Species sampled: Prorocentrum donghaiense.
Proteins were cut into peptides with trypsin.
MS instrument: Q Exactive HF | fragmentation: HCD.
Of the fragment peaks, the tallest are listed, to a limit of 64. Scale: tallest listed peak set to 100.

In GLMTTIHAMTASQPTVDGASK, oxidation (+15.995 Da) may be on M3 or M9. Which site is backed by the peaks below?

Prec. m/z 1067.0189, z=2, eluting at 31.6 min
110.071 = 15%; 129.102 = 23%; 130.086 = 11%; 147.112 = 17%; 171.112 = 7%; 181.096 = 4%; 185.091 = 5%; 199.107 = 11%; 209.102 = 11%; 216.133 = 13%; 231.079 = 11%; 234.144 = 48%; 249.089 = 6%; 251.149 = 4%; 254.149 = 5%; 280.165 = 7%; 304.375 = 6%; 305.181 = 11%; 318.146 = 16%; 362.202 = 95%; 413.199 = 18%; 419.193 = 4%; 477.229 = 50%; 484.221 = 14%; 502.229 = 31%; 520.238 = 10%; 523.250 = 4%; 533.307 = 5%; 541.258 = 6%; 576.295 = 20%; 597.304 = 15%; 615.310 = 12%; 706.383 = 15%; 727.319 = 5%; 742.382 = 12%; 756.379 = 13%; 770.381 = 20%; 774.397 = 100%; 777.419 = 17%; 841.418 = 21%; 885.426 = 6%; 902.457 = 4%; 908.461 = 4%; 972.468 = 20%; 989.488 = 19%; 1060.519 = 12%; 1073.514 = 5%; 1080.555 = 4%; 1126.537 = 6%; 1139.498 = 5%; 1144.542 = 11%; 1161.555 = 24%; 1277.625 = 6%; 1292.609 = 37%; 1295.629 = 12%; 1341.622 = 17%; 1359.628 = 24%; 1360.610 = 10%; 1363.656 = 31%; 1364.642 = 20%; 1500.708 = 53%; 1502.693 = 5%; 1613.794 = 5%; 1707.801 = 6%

It is on M3, making the peptide GLM[+15.9949]TTIHAMTASQPTVDGASK. Putting the modification on M3 matches y13 at 1292.609, y14 at 1363.656 and y15 at 1500.708; putting it on M9 does not.

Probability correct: 0.99
Matched peaks: 110.071 (H immonium), 129.102 (y1-H2O), 130.086 (y1-NH3), 147.112 (y1), 171.112 (b2), 181.096 (PT-H2O internal), 199.107 (PT internal), 209.102 (HA internal), 216.133 (y2-H2O), 231.079 (M[+15.9949]T-H2O internal), 234.144 (y2), 249.089 (M[+15.9949]T internal), 251.149 (IH internal), 254.149 (b3-CH4SO), 305.181 (y3), 318.146 (b3), 362.202 (y4), 413.199 (PTVD internal), 419.193 (b4), 477.229 (y5), 502.229 (b5-H2O), 520.238 (b5), 541.258 (PTVDGA internal), 576.295 (y6), 615.310 (b6-H2O), 706.383 (b7-CH4SO), 756.379 (y8-H2O), 770.381 (b7), 774.397 (y8), 777.419 (b8-CH4SO), 841.418 (b8), 885.426 (y9-NH3), 902.457 (y9), 908.461 (b9-CH4SO), 972.468 (b9), 989.488 (y10), 1060.519 (y11), 1073.514 (b10), 1126.537 (b11-H2O), 1144.542 (b11), 1161.555 (y12), 1292.609 (y13), 1295.629 (b13-CH4SO), 1341.622 (b13-H2O), 1359.628 (b13), 1363.656 (y14), 1500.708 (y15), 1613.794 (y16)